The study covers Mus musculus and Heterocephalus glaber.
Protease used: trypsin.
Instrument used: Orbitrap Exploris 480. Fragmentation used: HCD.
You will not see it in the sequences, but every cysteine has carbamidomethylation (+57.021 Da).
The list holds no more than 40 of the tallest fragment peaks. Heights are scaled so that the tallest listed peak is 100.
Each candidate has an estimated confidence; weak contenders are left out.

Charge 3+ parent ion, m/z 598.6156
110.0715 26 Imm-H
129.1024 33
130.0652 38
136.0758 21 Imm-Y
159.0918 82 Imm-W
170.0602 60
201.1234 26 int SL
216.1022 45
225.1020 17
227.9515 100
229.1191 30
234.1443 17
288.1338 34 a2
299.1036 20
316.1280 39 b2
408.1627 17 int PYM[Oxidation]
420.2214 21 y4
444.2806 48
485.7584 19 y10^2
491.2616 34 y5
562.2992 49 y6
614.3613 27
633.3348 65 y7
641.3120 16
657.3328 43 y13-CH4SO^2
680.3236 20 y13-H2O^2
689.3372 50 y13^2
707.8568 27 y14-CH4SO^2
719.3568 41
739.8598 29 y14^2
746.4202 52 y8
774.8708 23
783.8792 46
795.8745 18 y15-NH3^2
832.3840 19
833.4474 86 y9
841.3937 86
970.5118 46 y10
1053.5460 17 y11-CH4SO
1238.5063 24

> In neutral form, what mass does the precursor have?
First m/z − 1.00728, then × 3: 1792.825 Da.

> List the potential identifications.
WETPYM[Oxidation]HSLAAAASSR - high, 99%